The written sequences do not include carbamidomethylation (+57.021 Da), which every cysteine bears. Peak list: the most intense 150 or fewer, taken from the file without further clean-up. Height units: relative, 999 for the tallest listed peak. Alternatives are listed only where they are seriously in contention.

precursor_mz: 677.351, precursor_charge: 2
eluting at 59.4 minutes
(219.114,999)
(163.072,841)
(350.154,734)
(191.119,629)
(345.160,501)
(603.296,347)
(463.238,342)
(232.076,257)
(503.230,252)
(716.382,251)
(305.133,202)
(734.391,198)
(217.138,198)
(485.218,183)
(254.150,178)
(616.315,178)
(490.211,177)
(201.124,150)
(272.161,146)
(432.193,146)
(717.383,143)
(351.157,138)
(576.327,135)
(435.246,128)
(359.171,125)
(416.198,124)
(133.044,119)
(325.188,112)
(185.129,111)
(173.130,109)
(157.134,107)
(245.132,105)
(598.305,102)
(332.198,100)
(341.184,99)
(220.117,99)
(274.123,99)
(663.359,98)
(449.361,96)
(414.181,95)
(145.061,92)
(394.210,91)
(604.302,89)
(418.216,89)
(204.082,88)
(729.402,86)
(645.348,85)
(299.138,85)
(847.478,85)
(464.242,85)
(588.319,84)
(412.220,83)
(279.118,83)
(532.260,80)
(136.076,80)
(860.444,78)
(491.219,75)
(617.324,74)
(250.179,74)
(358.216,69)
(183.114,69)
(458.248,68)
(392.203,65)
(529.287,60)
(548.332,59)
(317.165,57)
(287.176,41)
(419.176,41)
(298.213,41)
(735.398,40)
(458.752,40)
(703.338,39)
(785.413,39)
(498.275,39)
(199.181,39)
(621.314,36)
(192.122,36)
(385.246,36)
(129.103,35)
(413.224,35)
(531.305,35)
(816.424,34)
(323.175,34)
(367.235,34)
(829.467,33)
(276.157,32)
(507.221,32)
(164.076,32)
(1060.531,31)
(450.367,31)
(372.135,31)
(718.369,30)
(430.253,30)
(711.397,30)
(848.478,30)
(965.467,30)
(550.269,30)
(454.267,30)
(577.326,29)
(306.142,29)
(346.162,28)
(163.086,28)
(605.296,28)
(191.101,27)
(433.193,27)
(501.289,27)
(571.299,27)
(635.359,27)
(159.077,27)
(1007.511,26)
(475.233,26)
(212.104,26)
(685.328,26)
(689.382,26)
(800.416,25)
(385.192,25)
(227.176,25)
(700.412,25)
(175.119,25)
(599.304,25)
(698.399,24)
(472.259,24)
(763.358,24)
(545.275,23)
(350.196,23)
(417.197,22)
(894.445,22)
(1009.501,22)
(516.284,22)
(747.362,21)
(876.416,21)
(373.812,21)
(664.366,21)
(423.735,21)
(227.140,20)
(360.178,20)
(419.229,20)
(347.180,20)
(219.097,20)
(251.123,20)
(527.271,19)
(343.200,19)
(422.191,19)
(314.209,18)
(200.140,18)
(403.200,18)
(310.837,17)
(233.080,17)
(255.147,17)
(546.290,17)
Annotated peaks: 163.072 y2+ +SG | 276.157 y3+ +I | 507.221 y5+ +CA | 219.114 b2+ +AF | 350.154 b3+ +M | 463.238 b4+ +I | 576.327 b5+ +L | 663.359 b6+ +S | 734.391 b7+ +A | 847.478 b8+ +L | 1007.511 b9+ +C | 145.061 y2-H2O+ | 645.348 b6-H2O+ | 716.382 b7-H2O+ | 829.467 b8-H2O+ | 1060.531 b10-H2O+ | 191.119 a2+ | 435.246 a4+ | 548.332 a5+ | 635.359 a6+ | 254.150 int(LSA-H2O) | 272.161 int(LSA) | 314.209 int(ILS) | 345.160 int(ALC) | 358.216 int(MIL) | 385.246 int(ILSA) | 392.203 int(FMI) | 416.198 int(ALCA) | 432.193 int(SALC) | 458.248 int(LCAI) | 133.044 imm. C(cam) | 164.076 y2+ M+1 | 192.122 a2+ M+1 | 220.117 b2+ M+1 | 346.162 int(ALC) M+1 | 351.157 b3+ M+1 | 417.197 int(ALCA) M+1 | 433.193 int(SALC) M+1 | 464.242 b4+ M+1 | 577.326 b5+ M+1 | 664.366 b6+ M+1 | 717.383 b7-H2O+ M+1 | 735.398 b7+ M+1 | 848.478 b8+ M+1
Leading candidate: AFMILSALCAISG
Posterior probability: 99%
Also possible: none
PTMs: only the fixed ones
Molecular formula: C60H100N14O17S2
Theoretical neutral mass: 1352.6832 Da
Intensity explained: 52%
Bond coverage: 10 of 12
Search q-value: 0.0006
Protein match: Lens fiber membrane intrinsic protein (LIM2, P55344)
Position in protein: 66-78
Measured neutral mass: 1352.687 Da
Termini: one end was not made by the enzyme
Residues the ladder does not order: A1-F2, S12-G13

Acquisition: This sample is of Homo sapiens origin. The study quantifies dehydroalanine and dehydrobutyrine modifications on human lens proteins as a function of donor age and age-related nuclear cataract. Lenses from donors of different age groups, with or without cataract, were dissected into regions and fractionated by solubility before label-free proteomics. Recorded for this sample: material: lens fiber cells; extract: urea-insoluble fraction; lens region: outer nucleus. The proteins had been digested by trypsin. Fragmentation: HCD; instrument: Q Exactive.